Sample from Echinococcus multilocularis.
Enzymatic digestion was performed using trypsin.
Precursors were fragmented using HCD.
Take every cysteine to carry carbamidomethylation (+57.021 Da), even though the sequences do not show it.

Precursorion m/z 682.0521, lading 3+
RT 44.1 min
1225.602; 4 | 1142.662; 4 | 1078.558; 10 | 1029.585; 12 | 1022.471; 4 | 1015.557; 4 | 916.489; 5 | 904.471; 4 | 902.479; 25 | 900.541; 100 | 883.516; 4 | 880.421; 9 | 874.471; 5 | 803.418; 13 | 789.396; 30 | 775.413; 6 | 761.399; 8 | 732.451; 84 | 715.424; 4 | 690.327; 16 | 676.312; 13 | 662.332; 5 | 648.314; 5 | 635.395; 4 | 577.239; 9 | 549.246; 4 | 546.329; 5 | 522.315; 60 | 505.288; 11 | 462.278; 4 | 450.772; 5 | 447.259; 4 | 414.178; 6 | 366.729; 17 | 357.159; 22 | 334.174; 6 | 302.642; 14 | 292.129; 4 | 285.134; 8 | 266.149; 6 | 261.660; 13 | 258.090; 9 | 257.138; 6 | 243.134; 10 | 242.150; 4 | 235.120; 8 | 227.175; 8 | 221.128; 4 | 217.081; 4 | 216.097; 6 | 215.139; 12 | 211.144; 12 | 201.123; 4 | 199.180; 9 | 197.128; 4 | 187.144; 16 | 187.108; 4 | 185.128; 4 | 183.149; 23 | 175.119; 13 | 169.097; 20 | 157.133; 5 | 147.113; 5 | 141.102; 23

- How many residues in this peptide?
  The peptide is 18 residues long.

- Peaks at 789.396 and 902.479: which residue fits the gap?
  Taking the difference yields 113.083, in agreement with leucine or isoleucine (L/I), residue mass 113.084.

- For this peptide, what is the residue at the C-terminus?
  Arginine, written R.

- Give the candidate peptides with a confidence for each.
  1. VPCVGYLLLEPAPLPHLR: confident

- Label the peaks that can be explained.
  [(141.10, "int. PA-CO"), (169.10, "int. PA"), (175.12, "y1"), (183.15, "int. PL-CO"), (197.13, "b2"), (199.18, "int. LL-CO"), (211.14, "int. PL"), (215.14, "int. LE-CO"), (227.18, "int. LL"), (235.12, "int. PH"), (243.13, "int. LE"), (258.09, "int. PC"), (261.66, "y4++"), (266.15, "int. PAP"), (334.17, "int. GYL"), (357.16, "b3"), (366.73, "y6++"), (414.18, "int. PCVG"), (447.26, "int. GYLL"), (450.77, "y8++"), (505.29, "y4-NH3"), (522.32, "y4"), (577.24, "int. PCVGY"), (635.40, "y5"), (648.31, "a6"), (676.31, "b6"), (690.33, "int. PCVGYL"), (715.42, "y6-NH3"), (732.45, "y6"), (761.40, "a7"), (789.40, "b7"), (883.52, "y8-NH3"), (900.54, "y8"), (902.48, "b8"), (1015.56, "b9"), (1029.59, "y9"), (1142.66, "y10")]

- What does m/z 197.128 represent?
  m/z: 197.128 | Ion: b2 | Description: the first 2 residues (VP), charge 1+